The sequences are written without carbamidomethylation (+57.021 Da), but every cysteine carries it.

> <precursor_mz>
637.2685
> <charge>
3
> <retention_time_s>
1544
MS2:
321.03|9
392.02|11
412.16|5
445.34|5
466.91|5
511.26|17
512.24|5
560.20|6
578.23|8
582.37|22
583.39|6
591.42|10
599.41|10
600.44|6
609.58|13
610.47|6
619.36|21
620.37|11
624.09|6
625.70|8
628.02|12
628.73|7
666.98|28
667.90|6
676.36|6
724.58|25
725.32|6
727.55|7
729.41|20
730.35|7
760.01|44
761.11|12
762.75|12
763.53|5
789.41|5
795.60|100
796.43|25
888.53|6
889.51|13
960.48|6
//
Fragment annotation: [(412.16, "y4"), (582.37, "y6"), (729.41, "y7"), (889.51, "y8"), (960.48, "y9"), (609.58, "y11²⁺"), (666.98, "y12²⁺"), (724.58, "y13²⁺"), (760.01, "y14²⁺"), (795.60, "y15²⁺"), (321.03, "b2"), (392.02, "b3"), (578.23, "b5"), (591.42, "b10²⁺"), (560.20, "b5-H2O"), (511.26, "y5 or b9²⁺"), (583.39, "y6 isotope"), (730.35, "y7 isotope")]
Candidates:
  CCAADDKEACFAVE(-h2o)GPK 85%
  other 15%
Modified residues: dehydration on E14 | Theoretical neutral mass: 1908.7805 Da | Share of listed intensity explained: 65% | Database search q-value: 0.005 | Organism: Bos taurus | Observed mass: 1908.784 Da

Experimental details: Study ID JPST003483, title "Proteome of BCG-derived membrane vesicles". Sample species: Mycobacterium tuberculosis variant bovis BCG. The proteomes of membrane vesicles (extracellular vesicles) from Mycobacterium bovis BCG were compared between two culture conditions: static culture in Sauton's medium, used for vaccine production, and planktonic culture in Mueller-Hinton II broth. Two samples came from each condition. Vesicle proteins (10 µg) separated by 12% SDS-PAGE, Coomassie stained, 4 gel pieces per lane excised, reduced, alkylated, trypsin in-gel digested; nanoLC-MS/MS on Orbitrap Velos Pro with Advance UHPLC. Sample conditions: strain: BCG; material: membrane vesicles; extract: SDS-PAGE in-gel tryptic digest. Digested with trypsin. Mass spectrometer: LTQ Orbitrap Velos Pro. Fragments were measured at unit resolution, so match them within 0.5 m/z.